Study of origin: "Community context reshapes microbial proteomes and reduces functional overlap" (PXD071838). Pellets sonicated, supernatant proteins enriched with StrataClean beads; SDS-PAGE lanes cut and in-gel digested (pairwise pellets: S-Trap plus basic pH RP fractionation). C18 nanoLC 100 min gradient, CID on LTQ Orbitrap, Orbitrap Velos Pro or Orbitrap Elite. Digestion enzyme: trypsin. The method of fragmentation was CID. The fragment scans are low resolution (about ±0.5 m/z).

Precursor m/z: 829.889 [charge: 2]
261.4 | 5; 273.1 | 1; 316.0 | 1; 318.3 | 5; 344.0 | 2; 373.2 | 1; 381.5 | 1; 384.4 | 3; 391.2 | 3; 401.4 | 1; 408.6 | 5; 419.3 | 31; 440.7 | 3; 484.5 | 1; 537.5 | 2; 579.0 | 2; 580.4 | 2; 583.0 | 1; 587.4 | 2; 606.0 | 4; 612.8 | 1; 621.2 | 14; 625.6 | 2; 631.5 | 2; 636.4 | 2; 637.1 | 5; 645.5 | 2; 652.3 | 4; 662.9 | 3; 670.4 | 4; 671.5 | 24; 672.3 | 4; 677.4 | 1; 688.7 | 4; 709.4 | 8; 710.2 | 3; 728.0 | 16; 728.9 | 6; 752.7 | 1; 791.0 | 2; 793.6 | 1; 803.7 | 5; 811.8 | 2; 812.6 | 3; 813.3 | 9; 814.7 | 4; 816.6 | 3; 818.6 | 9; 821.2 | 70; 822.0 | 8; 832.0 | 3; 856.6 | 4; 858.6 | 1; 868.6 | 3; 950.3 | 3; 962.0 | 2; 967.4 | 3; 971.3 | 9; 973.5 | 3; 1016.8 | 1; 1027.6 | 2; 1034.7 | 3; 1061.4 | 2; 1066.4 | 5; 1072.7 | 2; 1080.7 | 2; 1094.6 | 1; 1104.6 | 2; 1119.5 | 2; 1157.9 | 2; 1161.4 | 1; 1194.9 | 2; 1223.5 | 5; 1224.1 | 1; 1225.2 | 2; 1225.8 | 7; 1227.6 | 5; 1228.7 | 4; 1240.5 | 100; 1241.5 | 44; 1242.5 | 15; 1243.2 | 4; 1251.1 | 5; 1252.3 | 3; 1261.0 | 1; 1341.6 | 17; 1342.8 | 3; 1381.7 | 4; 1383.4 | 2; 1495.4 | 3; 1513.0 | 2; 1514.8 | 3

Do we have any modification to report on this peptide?
Modifications to report: none.

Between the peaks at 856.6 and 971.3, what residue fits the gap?
The gap equals 114.7 and corresponds to aspartate (D), which has a residue mass of 115.0.

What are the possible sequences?
GFLTPATDFDGEFNK (almost certain)

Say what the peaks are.
y2: 261.4
y6: 709.4
y7: 856.6
y8: 971.3
y9: 1072.7
y11: 1240.5
y11^2: 621.2
y12: 1341.6
y12^2: 671.5
y13^2: 728.0
b3: 318.3
b4: 419.3
b6: 587.4
b8: 803.7
b7-H2O: 670.4
precursor-H2O^2: 821.2
y6 M+1: 710.2
y11 M+1: 1241.5

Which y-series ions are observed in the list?
y2, y6, y7, y8, y9, y11, y12 and y13.

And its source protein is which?
Aconitate hydratase (SAMN02745229_03088, A0A1M6B4F6, Butyrivibrio fibrisolvens), residues 486 to 500.

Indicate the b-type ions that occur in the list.
b3, b4, b6 and b8.

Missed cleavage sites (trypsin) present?
No.